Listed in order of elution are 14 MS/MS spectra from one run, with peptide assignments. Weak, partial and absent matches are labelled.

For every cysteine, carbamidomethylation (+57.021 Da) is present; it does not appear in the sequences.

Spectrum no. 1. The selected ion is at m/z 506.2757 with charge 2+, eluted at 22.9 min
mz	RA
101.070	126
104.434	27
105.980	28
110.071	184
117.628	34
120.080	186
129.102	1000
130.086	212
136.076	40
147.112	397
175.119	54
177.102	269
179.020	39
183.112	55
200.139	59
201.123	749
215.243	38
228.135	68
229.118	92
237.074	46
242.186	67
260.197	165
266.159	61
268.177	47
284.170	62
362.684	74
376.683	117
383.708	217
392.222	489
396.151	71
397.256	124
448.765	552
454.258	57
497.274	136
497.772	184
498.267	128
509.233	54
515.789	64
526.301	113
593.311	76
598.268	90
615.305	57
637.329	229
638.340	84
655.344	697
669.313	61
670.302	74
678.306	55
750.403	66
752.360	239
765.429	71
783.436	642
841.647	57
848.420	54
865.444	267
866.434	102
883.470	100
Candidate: DLKEEHLK (very strong)
Peaks accounted for: 129.102 y1-H2O, 201.123 a2, 655.344 y5, 783.436 y6, 448.765 y7(2+), 392.222 y6(2+), 147.112 y1, 865.444 b7, 752.360 b6, 637.329 y5-H2O, 383.708 y6-NH3(2+), 130.086 y1-NH3, 110.071 imm. H, 260.197 y2, 497.274 parent-H2O(2+), 397.256 y3, 376.683 b6(2+), 526.301 y4, 229.118 b2, 598.268 b5-NH3, 396.151 EEH internal, 765.429 y6-H2O, 242.186 y2-H2O, 615.305 b5, 509.233 EEHL internal, 848.420 b7-NH3

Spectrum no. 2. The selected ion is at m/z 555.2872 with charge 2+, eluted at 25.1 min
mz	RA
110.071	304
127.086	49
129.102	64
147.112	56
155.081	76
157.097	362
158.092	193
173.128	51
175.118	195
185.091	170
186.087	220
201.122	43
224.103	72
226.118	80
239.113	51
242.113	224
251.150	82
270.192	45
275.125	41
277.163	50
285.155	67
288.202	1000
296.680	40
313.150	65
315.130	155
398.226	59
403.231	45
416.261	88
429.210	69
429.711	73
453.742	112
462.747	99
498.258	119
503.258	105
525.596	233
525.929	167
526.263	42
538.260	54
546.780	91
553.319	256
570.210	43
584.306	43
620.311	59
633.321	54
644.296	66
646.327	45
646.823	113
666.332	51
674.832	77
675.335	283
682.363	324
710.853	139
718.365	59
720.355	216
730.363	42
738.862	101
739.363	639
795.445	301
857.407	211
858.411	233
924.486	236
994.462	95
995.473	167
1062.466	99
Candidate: NAELEHQLR (very strong)
Peaks accounted for: 288.202 y2, 682.363 y5, 110.071 imm. H, 795.445 y6, 553.319 y4, 924.486 y7, 186.087 b2, 175.118 y1, 158.092 a2, 315.130 b3, 453.742 y7-H2O(2+), 462.747 y7(2+), 416.261 y3, 398.226 y6(2+), 277.163 y4(2+), 270.192 y2-H2O
Probable second peptide in the scan: SPGAGPSLHHSTEDLR [z=3] - 185.091 b2, 242.113 b3, 313.150 b4, 403.231 y3, 633.321 y5, 720.355 y6, 857.407 y7, 994.462 y8

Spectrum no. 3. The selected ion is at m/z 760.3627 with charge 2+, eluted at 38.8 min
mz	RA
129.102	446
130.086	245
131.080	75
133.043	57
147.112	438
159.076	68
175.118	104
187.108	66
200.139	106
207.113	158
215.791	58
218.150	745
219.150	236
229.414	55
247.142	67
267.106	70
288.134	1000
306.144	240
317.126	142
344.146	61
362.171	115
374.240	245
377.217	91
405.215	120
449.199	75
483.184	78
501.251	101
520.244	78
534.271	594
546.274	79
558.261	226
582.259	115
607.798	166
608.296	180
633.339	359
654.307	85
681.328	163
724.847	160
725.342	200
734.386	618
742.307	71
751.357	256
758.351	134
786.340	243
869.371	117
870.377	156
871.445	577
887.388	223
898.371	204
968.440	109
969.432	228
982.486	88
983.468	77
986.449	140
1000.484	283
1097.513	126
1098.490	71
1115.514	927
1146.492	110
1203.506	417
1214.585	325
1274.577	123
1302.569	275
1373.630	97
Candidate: ASFVDEHTVCGVAK (very strong)
Peaks accounted for: 288.134 b3-H2O, 1115.514 y10, 218.150 y2, 734.386 y7, 534.271 y5, 871.445 y8, 129.102 y1-H2O, 147.112 y1, 1203.506 b11, 633.339 y6, 1214.585 y11, 1000.484 y9, 1302.569 b12, 751.357 parent-H2O(2+), 374.240 y4, 130.086 y1-NH3, 786.340 b7, 306.144 b3, 219.150 FV-CO internal, 558.261 y10(2+), 887.388 b8, 725.342 y13(2+)+i, 608.296 y11(2+)+i, 607.798 y11(2+), 681.328 y12(2+), 724.847 y13(2+), 317.126 VCG internal, 986.449 b9, 758.351 a7, 1097.513 y10-H2O, 1274.577 a12, 405.215 b4, 869.371 b8-H2O, 362.171 FVD internal, 1146.492 b10, 968.440 b9-H2O, 200.139 y2-H2O, 377.217 a4, 982.486 y9-H2O, 520.244 b5, 483.184 DEHT internal, 983.468 y9-NH3, 449.199 SFVD internal, 131.080 a2, 1098.490 y10-NH3, 267.106 EH internal, 159.076 b2, 247.142 FV internal, 344.146 VDE internal, 133.043 imm. C(cam)

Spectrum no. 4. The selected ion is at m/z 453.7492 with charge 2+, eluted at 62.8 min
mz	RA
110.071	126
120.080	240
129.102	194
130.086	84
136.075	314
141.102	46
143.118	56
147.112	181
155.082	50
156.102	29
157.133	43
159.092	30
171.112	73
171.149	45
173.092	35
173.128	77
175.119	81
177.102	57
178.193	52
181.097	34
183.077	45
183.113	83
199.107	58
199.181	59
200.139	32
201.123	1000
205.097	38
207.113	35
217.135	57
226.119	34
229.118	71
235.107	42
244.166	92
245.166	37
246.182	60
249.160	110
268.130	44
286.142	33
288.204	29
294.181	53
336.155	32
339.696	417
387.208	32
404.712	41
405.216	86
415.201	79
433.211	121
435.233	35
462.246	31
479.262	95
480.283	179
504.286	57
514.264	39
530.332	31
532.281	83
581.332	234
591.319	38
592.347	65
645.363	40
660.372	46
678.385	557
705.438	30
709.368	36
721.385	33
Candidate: DLPTSFVK (very strong)
Peaks accounted for: 201.123 a2, 678.385 y6, 339.696 y6(2+), 120.080 imm. F, 581.332 y5, 129.102 y1-H2O, 147.112 y1, 480.283 y4, 433.211 PTSF internal, 130.086 y1-NH3, 532.281 PTSFV internal, 171.112 PT-CO internal, 229.118 b2, 246.182 y2, 199.107 PT internal, 660.372 y6-H2O, 268.130 PTS-H2O internal, 235.107 SF internal, 207.113 SF-CO internal, 181.097 PT-H2O internal, 286.142 PTS internal, 336.155 TSF internal

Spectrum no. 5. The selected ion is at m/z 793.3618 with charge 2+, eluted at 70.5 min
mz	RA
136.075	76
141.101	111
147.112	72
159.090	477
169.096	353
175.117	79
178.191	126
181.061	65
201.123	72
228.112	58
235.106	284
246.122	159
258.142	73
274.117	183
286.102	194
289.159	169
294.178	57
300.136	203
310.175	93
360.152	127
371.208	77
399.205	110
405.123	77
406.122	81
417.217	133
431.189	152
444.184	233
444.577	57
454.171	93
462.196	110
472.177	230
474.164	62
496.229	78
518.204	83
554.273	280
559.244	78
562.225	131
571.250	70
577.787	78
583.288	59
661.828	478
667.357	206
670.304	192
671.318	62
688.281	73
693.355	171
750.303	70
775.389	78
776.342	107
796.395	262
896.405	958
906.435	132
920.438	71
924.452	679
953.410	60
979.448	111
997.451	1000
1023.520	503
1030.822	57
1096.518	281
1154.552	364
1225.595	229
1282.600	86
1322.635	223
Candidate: ESSWVTPESCLYK (very strong)
Peaks accounted for: 997.451 y8, 896.405 y7, 159.090 imm. W, 1096.518 y9, 472.177 b4-H2O, 286.102 b3-H2O, 670.304 y5, 979.448 y8-H2O, 310.175 y2, 1282.600 y10, 136.075 imm. Y, 147.112 y1, 571.250 b5-H2O, 750.303 PESCLY internal, 583.288 y4
Probable second peptide in the scan: DFPAMVQELHQGGR [z=2] - 175.117 y1, 289.159 y3, 360.152 b3, 417.217 y4, 431.189 b4, 554.273 y5, 562.225 b5, 667.357 y6, 796.395 y7, 924.452 y8, 1023.520 y9, 1225.595 y11

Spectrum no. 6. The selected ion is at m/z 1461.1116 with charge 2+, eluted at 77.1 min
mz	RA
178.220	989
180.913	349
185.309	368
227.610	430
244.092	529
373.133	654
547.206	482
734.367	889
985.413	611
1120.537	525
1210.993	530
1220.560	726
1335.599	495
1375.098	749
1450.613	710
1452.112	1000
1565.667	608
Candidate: GDAEKPEEELEEDDDEELDETLSER (strong)
Peaks accounted for: 1452.112 parent-H2O(2+), 734.367 y6, 1375.098 y23(2+), 1220.560 y10, 1450.613 y12, 373.133 b4, 985.413 b9, 1565.667 y13, 1210.993 y20(2+), 244.092 b3, 1335.599 y11

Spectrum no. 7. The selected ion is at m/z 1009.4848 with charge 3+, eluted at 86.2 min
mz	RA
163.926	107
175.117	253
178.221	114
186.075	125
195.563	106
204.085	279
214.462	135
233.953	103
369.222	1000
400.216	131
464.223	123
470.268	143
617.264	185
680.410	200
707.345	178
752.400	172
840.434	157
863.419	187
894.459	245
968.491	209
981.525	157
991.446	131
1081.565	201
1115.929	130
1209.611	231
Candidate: VVSNVCEGGVDMQQSQVQLQCPLTPPR (strong)
Peaks accounted for: 369.222 y3, 175.117 y1, 968.491 y8, 1081.565 y9, 680.410 y6, 840.434 y7, 470.268 y4, 400.216 b4

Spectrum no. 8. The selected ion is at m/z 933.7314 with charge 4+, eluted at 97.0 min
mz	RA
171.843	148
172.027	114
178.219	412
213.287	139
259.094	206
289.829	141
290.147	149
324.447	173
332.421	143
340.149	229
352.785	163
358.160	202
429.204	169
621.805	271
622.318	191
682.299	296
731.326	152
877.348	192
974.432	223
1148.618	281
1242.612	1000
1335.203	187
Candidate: EEVAILDDNLVKGPEELPTGNKKPPGFLPTNEDR (weak)
Peaks accounted for: 1242.612 y11, 621.805 y11(2+), 340.149 b3-H2O, 259.094 b2, 358.160 b3, 429.204 b4, 731.326 y6, 290.147 y2

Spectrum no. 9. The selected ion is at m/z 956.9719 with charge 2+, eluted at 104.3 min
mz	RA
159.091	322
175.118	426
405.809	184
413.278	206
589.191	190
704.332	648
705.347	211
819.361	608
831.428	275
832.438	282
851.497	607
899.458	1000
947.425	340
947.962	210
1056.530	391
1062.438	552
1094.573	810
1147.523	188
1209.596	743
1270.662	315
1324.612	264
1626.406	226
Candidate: DRFGIDDQDYLVSLTR (strong)
Peaks accounted for: 899.458 y15(2+), 1094.573 y9, 1209.596 y10, 704.332 b6, 819.361 b7, 851.497 y7, 1062.438 b9, 175.118 y1, 947.425 b8, 1324.612 y11, 947.962 parent-H2O(2+)

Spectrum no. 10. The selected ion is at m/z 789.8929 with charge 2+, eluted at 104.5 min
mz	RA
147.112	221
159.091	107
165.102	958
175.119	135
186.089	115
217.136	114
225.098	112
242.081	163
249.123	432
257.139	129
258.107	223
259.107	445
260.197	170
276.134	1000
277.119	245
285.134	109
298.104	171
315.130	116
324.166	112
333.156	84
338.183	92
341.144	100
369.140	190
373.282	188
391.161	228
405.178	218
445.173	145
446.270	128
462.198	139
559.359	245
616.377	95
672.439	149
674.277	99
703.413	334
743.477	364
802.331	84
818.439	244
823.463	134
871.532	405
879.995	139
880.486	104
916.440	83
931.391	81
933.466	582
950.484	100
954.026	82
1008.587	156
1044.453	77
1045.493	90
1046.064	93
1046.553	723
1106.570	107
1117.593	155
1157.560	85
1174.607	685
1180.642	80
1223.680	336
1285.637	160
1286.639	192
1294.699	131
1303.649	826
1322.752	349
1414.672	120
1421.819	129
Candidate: FQEGALDDSGWLIK (very strong)
Peaks accounted for: 276.134 b2, 1303.649 y12, 1046.553 y9, 1174.607 y11, 933.466 y8, 259.107 b2-NH3, 703.413 y6, 559.359 y4, 818.439 y7, 258.107 QE internal, 147.112 y1, 405.178 b3, 1286.639 y12-NH3, 373.282 y3, 260.197 y2, 1285.637 y12-H2O, 1117.593 y10, 445.173 b4-NH3, 462.198 b4, 1414.672 b13-H2O, 315.130 QEG internal, 159.091 imm. W, 616.377 y5, 916.440 y8-NH3

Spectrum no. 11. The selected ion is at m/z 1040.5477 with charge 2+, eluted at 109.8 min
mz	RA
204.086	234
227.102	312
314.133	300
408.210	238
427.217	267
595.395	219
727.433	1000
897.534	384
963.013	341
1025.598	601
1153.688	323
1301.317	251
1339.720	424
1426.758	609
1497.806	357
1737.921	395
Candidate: GVPESLASGEGAGAGLPALDLAK (strong)
Peaks accounted for: 727.433 y7, 1426.758 y16, 1025.598 y11, 1339.720 y15, 897.534 y9, 1497.806 y17, 227.102 PE internal, 314.133 PES internal, 427.217 PESL internal

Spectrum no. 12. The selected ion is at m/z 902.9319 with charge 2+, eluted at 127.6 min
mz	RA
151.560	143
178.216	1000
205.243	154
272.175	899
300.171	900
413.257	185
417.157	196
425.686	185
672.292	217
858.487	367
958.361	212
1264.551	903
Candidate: WILQPCSLDDMDALK (weak)
Peaks accounted for: 1264.551 y11, 300.171 b2, 272.175 a2, 413.257 b3

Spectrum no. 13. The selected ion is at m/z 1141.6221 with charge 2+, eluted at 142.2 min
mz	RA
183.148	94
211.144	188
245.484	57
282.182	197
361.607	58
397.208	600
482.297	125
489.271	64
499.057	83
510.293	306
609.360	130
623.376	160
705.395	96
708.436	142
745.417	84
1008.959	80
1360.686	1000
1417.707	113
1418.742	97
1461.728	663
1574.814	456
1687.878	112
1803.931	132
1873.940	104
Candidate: VVPLADIITPNQFEAELLSGR (strong)
Peaks accounted for: 1360.686 y12, 1461.728 y13, 397.208 PLAD internal, 1574.814 y14, 510.293 PLADI internal, 282.182 PLA internal, 211.144 PL internal, 623.376 PLADII internal, 708.436 b7, 1687.878 y15, 1873.940 y17, 183.148 PL-CO internal, 745.417 y7

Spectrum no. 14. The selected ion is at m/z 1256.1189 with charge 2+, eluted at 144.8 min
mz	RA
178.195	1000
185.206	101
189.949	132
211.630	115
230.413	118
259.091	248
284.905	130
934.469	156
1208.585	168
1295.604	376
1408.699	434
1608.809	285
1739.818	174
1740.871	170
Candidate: EEIFGPVMSILSFDTEAEVLER (strong)
Peaks accounted for: 1408.699 y12, 1295.604 y11, 1608.809 y14, 259.091 b2, 1739.818 y15, 1208.585 y10

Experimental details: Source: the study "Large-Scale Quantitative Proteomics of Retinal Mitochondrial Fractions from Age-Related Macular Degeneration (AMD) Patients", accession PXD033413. The material is from Homo sapiens. Experimental condition: material: retinal pigment epithelium, organelle-enriched fraction; clinical group: no AMD (Minnesota Grading System stage 1). Enzymatic digestion was performed using trypsin. Instrument: Orbitrap Fusion Lumos.